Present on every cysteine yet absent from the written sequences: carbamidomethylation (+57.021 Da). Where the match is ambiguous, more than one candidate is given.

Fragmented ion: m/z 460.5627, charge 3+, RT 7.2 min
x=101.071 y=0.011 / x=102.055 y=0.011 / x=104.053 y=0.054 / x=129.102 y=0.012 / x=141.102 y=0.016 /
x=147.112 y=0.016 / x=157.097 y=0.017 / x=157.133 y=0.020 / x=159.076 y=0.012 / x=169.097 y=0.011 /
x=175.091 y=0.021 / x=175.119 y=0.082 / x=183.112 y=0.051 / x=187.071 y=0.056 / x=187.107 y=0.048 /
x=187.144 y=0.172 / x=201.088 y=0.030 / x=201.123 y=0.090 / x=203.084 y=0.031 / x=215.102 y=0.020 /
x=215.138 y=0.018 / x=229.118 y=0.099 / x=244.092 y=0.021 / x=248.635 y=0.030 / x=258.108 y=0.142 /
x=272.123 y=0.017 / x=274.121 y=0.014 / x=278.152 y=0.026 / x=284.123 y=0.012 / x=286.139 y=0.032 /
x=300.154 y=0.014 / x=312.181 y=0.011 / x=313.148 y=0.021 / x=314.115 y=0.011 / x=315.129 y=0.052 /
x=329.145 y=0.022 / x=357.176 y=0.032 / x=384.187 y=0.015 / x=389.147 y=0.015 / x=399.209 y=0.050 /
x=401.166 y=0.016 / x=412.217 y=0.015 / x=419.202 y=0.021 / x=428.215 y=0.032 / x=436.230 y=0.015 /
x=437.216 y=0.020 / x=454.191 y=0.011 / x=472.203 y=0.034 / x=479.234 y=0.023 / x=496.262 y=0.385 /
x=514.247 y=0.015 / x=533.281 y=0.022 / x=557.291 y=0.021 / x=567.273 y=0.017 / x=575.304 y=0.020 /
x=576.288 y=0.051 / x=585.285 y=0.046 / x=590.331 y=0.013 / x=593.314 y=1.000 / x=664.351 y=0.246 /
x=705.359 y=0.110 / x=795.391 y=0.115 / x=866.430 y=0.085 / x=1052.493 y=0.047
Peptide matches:
#1 LDVGEAMAPPSHR (prob. 99%)
Share of listed intensity explained: 80%
Bonds covered: 10 of 12
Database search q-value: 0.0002
Observed mass: 1378.666 Da
Stretches of unproven order: L1-D2, G4-E5
Peak assignments:
593.314: y5
496.262: y4
664.351: y6
258.108: int(GEA)
795.391: y7
229.118: b2
201.123: a2
866.430: y8
175.119: y1
187.071: int(GE)
104.053: imm. M
576.288: y11++
399.209: y3
187.107: int(DV-CO)
1052.493: y10
585.285: b6
286.139: int(VGE)
357.176: int(VGEA)
203.084: int(AM)
248.635: y4++
201.088: int(EA)
479.234: y4-NH3
557.291: a6
419.202: int(PPSH)
175.091: int(AM-CO)
215.102: int(DV)
575.304: y5-H2O
567.273: b6-H2O
272.123: int(DVG)
157.097: int(VG)
401.166: int(DVGE)
141.102: int(AP-CO)
389.147: int(GEAM)
514.247: b5
274.121: int(AMA)
159.076: int(GE-CO)
129.102: int(VG-CO)
312.181: y2
102.055: imm. E
169.097: int(AP)

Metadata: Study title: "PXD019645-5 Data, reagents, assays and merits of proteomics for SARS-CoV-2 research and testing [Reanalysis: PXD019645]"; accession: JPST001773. Proteins were cut into peptides with trypsin. Acquired on Orbitrap Fusion Lumos.